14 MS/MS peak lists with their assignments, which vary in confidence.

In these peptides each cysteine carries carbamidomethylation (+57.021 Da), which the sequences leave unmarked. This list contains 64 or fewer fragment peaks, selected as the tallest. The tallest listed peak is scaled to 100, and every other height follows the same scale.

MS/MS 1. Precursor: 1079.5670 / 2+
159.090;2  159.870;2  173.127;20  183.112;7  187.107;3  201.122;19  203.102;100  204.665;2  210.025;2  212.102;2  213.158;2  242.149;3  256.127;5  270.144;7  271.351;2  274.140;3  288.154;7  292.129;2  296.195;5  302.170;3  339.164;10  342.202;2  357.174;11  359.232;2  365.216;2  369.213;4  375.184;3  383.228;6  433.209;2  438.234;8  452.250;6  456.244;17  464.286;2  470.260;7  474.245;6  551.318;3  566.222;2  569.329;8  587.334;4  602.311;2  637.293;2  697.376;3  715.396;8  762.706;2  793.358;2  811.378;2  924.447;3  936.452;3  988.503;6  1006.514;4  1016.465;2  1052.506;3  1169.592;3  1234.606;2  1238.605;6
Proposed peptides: {"TVSSVLQSGFYSLSSLVTVPS": "90%"}
Modifications: none; Explained intensity: 71%; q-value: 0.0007; Observed mass: 2157.119 Da; Termini: one end was not made by the enzyme
Fragment annotation:
203.10  y2
173.13  a2
201.12  b2
456.24  b5-H2O
357.17  b4-H2O
715.40  b7
569.33  b6-H2O
288.15  b3
183.11  b2-H2O
270.14  b3-H2O
988.50  b10-H2O
1238.61  b12-H2O
256.13  internal VSS-H2O
1006.51  b10
587.33  b6
302.17  y3
1169.59  b11
274.14  internal VSS
242.15  internal LQ
697.38  b7-H2O
187.11  internal VS
375.18  b4
292.13  internal SGF
213.16  internal VL

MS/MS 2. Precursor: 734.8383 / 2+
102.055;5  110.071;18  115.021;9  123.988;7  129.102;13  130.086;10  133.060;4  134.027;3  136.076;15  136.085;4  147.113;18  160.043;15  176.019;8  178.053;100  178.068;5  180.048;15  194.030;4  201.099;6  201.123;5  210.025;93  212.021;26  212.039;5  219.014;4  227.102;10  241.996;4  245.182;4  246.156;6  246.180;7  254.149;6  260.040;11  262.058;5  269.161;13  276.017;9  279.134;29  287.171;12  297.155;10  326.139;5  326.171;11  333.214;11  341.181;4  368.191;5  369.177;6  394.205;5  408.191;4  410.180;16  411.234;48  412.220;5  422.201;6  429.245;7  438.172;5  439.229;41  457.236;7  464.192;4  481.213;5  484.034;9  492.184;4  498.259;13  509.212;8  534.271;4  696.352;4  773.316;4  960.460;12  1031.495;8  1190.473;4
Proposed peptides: {"AN[Deamidated]NHATYYAESVK": "40%", "ANN[Deamidated]HATYYAESVK": "40%"}
Too few site-determining ions to place the modification firmly.
Observed mass: 1467.662 Da
Fragment annotation (top candidate):
147.11  y1
110.07  imm. H
410.18  a4
136.08  imm. Y
129.10  y1-H2O
960.46  y8
333.21  y3
130.09  y1-NH3
509.21  b5
1031.50  y9
246.18  y2
438.17  b4
102.06  imm. E
481.21  a5
492.18  b5-NH3
696.35  y6
773.32  b7

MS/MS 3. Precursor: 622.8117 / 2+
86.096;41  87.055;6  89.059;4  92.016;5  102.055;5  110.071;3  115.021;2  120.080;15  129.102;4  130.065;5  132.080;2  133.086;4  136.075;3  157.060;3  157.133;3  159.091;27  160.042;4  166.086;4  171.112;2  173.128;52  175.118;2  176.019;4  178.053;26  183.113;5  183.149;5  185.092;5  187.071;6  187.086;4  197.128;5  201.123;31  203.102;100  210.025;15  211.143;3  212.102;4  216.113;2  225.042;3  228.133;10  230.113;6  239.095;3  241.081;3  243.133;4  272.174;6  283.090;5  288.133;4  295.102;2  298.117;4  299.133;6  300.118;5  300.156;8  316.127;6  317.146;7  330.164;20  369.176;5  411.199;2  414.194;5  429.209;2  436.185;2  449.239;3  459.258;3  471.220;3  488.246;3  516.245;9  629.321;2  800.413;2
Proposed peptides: {"SLEWIGEINPS": "99%"}
Modifications: none; Explained intensity: 69%; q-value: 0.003; Observed mass: 1243.609 Da; Termini: one end was not made by the enzyme
Fragment annotation:
203.10  y2
173.13  a2
86.10  imm. L/I
201.12  b2
159.09  imm. W
330.16  b3
228.13  internal IN
516.25  b4
300.16  internal IGE
317.15  y3
187.07  internal GE
316.13  internal EW
87.06  imm. N
299.13  y3-H2O
183.11  b2-H2O
414.19  internal GEIN
102.06  imm. E
300.12  y3-NH3
185.09  y2-H2O
288.13  internal EW-CO
243.13  internal LE
212.10  internal NP
298.12  internal EW-H2O
488.25  a4
429.21  internal LEW
629.32  b5
171.11  internal IG
411.20  internal LEW-H2O

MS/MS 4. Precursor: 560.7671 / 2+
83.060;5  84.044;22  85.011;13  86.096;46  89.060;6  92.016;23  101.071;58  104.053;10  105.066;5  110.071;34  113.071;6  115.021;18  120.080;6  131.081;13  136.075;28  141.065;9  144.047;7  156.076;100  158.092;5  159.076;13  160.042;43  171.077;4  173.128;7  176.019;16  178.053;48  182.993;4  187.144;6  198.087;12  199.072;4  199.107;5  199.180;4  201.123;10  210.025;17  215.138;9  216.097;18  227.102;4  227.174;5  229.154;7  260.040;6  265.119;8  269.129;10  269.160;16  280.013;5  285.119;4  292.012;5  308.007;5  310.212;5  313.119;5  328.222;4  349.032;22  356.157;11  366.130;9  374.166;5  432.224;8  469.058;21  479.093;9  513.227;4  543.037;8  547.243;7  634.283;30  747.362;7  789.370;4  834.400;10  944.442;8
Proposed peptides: {"ASQSISDYLH": "99%"}
Modifications: none; Explained intensity: 53%; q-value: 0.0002; Observed mass: 1119.520 Da; Termini: one end was not made by the enzyme
Fragment annotation:
156.08  y1
101.07  imm. Q
86.10  imm. L/I
110.07  imm. H
634.28  y5
136.08  imm. Y
84.04  imm. Q-NH3
216.10  internal SQ
269.16  y2
159.08  b2
131.08  a2
198.09  internal SQ-H2O
356.16  b4-H2O
834.40  y7
201.12  internal SI
366.13  internal SDY
141.07  b2-H2O
432.22  y3
944.44  y8-H2O
747.36  y6
173.13  internal SI-CO
374.17  b4

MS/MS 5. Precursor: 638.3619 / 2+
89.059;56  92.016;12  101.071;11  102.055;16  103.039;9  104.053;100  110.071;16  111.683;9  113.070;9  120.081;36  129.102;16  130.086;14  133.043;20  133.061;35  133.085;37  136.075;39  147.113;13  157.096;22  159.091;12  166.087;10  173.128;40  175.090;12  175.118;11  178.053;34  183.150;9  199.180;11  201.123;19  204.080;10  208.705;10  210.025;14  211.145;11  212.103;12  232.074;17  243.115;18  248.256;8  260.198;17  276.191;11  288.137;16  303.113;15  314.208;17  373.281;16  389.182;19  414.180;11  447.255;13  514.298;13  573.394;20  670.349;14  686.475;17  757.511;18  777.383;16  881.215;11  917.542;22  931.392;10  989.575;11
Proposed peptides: {"VGMACAISILLK": "99%"}
Modifications: only the fixed ones; Explained intensity: 34%; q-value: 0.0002; Protein: L-lactate dehydrogenase C chain (Ldhc, P00342); Observed mass: 1274.709 Da; Termini: one end was not made by the enzyme
Fragment annotation:
104.05  imm. M
157.10  b2
917.54  y8
573.39  y5
133.04  imm. C(cam)
757.51  y7
314.21  internal ISI
260.20  y2
686.48  y6
129.10  a2
288.14  b3
373.28  y3
303.11  internal ACA
130.09  y1-NH3
147.11  y1

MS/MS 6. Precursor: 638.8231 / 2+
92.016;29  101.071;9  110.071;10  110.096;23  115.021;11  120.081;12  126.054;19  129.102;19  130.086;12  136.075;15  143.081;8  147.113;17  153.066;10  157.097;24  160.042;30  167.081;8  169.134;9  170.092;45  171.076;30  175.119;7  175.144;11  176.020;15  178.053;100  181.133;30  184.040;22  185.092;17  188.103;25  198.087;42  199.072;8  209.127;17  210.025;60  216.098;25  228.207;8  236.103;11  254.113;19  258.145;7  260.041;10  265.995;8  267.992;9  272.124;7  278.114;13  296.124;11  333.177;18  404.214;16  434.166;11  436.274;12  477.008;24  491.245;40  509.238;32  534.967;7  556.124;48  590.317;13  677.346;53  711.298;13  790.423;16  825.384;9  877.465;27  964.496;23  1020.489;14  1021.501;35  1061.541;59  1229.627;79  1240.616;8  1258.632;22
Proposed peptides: {"QSPSSLSVSAGEK": "99%"}
Modifications: none; Explained intensity: 33%; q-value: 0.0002; Observed mass: 1275.632 Da; Termini: one end was not made by the enzyme
Fragment annotation:
1061.54  y11
677.35  y7
198.09  b2-H2O
491.25  y5
877.47  y9
188.10  a2
216.10  b2
964.50  y10
254.11  internal SPS-H2O
129.10  y1-H2O
333.18  y3
147.11  y1
404.21  y4
790.42  y8
590.32  y6
130.09  y1-NH3
296.12  b3-NH3
101.07  a1
199.07  b2-NH3
258.15  y2-H2O
272.12  internal SPS

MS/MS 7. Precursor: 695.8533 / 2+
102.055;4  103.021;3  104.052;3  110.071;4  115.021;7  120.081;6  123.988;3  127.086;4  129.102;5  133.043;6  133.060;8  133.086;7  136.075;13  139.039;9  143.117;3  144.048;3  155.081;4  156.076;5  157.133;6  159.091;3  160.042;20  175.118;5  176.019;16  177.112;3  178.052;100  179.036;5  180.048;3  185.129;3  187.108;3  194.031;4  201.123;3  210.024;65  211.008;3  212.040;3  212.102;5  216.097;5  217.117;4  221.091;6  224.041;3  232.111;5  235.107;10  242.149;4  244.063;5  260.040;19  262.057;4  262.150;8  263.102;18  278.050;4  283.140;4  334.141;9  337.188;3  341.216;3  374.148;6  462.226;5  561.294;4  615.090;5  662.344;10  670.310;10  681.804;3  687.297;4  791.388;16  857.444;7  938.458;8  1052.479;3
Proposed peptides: {"LAGPNFETVAESR": "90%"}
Modifications: none; Explained intensity: 15%; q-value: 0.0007; Observed mass: 1389.692 Da; Termini: one end was not made by the enzyme
Fragment annotation:
791.39  y7
662.34  y6
938.46  y8
262.15  y2
120.08  imm. F
157.13  a2
462.23  y4
175.12  y1
102.06  imm. E
242.15  b3
561.29  y5
185.13  b2

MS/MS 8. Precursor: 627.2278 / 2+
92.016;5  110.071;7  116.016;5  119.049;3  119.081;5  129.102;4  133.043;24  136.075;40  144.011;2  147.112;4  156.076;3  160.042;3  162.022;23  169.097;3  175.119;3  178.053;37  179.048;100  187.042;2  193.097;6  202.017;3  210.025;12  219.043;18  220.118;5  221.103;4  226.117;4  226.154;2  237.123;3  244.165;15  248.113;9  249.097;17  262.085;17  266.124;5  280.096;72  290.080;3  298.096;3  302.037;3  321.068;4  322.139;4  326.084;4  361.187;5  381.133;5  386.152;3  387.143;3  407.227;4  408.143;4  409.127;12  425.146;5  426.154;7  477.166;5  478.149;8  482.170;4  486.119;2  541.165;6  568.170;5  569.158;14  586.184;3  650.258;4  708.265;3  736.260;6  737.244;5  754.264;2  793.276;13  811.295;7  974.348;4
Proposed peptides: {"QHCCPAGYTC": "99%"}
Modifications: only the fixed ones; Explained intensity: 64%; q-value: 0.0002; Protein: Progranulin (Grn, P28798); Observed mass: 1252.441 Da; Termini: one end was not made by the enzyme
Fragment annotation:
179.05  y1
280.10  y2
136.08  imm. Y
133.04  imm. C(cam)
249.10  b2-NH3
262.09  y2-H2O
569.16  b4-NH3
793.28  b7-H2O
409.13  b3-NH3
248.11  b2-H2O
110.07  imm. H
426.15  b3
811.30  b7
736.26  b6-H2O
737.24  b6-NH3
425.15  y3-H2O
266.12  b2
568.17  b4-H2O
322.14  internal GYT
321.07  internal CC
482.17  y4-H2O
226.12  internal PAG
650.26  y6-H2O
408.14  b3-H2O
586.18  b4
169.10  internal PA
298.10  internal HC

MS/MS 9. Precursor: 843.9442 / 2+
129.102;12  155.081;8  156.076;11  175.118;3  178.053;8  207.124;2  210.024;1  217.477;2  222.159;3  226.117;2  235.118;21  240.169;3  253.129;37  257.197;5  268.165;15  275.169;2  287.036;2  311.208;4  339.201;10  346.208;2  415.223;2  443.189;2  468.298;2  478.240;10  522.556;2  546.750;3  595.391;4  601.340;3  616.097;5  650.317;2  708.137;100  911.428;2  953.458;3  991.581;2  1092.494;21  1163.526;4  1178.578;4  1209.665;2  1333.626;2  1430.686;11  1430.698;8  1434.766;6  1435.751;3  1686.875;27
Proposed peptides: {"KKPGLAPSEETAPQPH": "99%"}
Modifications: none; Explained intensity: 50%; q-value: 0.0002; Protein: Capping protein-inhibiting regulator of actin dynamics (Cracd, Q5PR69); Observed mass: 1685.874 Da; Termini: one end was not made by the enzyme
Fragment annotation:
253.13  y2
1686.88  precursor
235.12  y2-H2O
1092.49  y10
268.17  internal PGL
1430.69  y14
156.08  y1
478.24  y4
339.20  internal PGLA
1434.77  b14
257.20  b2
595.39  b6
1163.53  y11
240.17  b2-NH3
546.75  y10++
650.32  y6
1333.63  y13

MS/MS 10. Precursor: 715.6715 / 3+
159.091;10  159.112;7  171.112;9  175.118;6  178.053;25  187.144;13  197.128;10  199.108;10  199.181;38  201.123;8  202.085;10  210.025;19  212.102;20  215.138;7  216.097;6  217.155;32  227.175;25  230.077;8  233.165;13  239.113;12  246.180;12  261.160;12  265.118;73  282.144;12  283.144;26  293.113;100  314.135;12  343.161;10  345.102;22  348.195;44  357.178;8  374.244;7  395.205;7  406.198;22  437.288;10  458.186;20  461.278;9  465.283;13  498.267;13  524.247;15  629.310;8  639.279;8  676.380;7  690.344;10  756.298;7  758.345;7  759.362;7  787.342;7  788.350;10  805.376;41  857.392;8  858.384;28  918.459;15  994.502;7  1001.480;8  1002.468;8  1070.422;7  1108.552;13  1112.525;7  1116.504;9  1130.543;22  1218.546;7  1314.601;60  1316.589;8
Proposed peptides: {"YELLFYPTDGSVEMHDVK selected as M+2": "90%"}
Modifications: none; Explained intensity: 33%; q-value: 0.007; Protein: Nucleoside diphosphate kinase homolog 7 (Nme7, Q9QXL8); Observed mass: 2143.993 Da (M+2 peak)
Fragment annotation:
293.11  b2
265.12  a2
1314.60  y12
406.20  b3
458.19  internal PTDGS
498.27  y4
246.18  y2
314.14  internal PTD
1116.50  y10
629.31  y5
1001.48  y9
374.24  internal LLF
758.35  y6

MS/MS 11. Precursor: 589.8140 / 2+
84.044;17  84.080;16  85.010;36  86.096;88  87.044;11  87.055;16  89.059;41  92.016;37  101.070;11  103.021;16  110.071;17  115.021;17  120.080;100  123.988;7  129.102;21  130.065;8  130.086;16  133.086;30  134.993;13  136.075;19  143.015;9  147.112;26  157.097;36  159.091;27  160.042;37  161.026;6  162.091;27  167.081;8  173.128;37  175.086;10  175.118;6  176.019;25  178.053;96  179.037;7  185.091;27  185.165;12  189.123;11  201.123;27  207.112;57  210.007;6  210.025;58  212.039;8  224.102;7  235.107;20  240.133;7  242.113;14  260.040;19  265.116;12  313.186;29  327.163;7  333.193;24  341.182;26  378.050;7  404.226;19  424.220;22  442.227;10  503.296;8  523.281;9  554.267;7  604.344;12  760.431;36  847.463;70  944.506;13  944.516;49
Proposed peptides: {"FSPSGVTVAWK": "99%"}
Modifications: none; Explained intensity: 37%; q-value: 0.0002; Observed mass: 1177.613 Da; Termini: one end was not made by the enzyme
Fragment annotation:
120.08  imm. F
847.46  y8
207.11  a2
944.52  y9
760.43  y7
159.09  imm. W
341.18  internal PSGV
147.11  y1
333.19  y2
129.10  y1-H2O
235.11  b2
404.23  y3
84.08  imm. K-NH3
130.09  y1-NH3
242.11  internal PSG
604.34  y5
442.23  internal PSGVT
503.30  y4
224.10  internal PSG-H2O

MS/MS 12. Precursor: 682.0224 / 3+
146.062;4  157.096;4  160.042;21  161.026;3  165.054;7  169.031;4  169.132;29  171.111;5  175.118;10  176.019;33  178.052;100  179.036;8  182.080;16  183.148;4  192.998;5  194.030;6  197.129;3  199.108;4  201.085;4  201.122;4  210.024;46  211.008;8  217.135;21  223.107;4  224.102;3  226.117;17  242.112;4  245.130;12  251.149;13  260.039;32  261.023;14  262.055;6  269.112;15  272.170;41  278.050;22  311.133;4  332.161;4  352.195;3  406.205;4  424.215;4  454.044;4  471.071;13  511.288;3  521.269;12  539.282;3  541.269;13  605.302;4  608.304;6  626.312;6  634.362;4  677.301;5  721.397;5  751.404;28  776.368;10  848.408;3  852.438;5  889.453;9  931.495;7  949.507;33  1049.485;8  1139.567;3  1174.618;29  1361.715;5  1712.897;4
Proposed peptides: {"LMSPSGPSLPQPTPIHQEK": "90%"}
Modifications: none; Explained intensity: 23%; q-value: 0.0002; Protein: IQ domain-containing protein N (Iqcn, A0A1D5RMD1); Observed mass: 2043.045 Da; Termini: one end was not made by the enzyme
Fragment annotation:
949.51  y8
1174.62  y10
751.40  y6
217.14  a2
541.27  y4
245.13  b2
521.27  internal PQPTP
931.50  y8-H2O
332.16  b3
1712.90  y16
424.22  internal PQPT
242.11  internal PSG
605.30  internal PIHQE
539.28  y9++
224.10  internal PSG-H2O

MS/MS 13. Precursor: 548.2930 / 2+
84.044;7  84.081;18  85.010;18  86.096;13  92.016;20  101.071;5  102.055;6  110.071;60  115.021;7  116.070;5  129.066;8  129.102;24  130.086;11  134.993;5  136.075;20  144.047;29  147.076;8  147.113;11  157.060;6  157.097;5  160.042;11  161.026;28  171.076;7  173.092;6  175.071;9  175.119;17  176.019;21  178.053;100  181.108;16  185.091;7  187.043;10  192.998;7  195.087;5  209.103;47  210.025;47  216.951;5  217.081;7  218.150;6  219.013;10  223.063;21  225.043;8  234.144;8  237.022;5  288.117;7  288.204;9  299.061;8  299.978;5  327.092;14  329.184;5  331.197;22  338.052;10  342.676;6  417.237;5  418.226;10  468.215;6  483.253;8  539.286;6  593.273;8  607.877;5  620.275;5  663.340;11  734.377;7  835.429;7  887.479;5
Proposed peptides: {"HATTGPLSPSK": "99%"}
Modifications: none; Explained intensity: 30%; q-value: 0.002; Protein: Gap junction alpha-1 protein (Gja1, P23242); Observed mass: 1094.571 Da; Termini: one end was not made by the enzyme
Fragment annotation:
110.07  imm. H
209.10  b2
129.10  y1-H2O
331.20  y3
84.08  imm. K-NH3
181.11  a2
86.10  imm. L/I
130.09  y1-NH3
147.11  y1
418.23  y4
234.14  y2
468.22  b5
539.29  precursor-H2O++
887.48  y9

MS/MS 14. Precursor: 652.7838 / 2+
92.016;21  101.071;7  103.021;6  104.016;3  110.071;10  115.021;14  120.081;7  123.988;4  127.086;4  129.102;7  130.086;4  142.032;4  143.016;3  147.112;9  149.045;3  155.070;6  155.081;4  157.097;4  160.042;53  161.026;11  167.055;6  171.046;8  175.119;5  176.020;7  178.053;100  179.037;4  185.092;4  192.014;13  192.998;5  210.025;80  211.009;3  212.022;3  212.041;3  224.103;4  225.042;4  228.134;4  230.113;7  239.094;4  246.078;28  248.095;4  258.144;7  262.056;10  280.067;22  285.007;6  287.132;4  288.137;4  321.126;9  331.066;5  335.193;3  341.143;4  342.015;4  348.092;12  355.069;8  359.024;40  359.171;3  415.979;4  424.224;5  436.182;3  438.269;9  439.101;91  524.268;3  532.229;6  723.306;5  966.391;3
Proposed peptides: {"PSGPGGEMGVCEK": "80%"}
Observed mass: 1303.553 Da
Fragment annotation:
147.11  y1
129.10  y1-H2O
258.14  y2-H2O
532.23  y10++
723.31  y6
224.10  b3-H2O
157.10  a2
185.09  b2
130.09  y1-NH3
966.39  y9
436.18  y3

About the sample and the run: The specimen is from Mus musculus. The study examines how loss of the IQ-motif protein IQCN causes sperm head defects and fertilization failure. Calmodulin was immunoprecipitated from testes of wild-type and Iqcn knockout mice (two per group) and co-precipitated proteins were quantified label-free by LC-MS to find calmodulin-binding proteins altered by IQCN loss. Digestion was done with trypsin. Note that the instrument was Q Exactive HF. Multiply charged fragments may be listed at their singly charged m/z, since the data were charge-deconvoluted.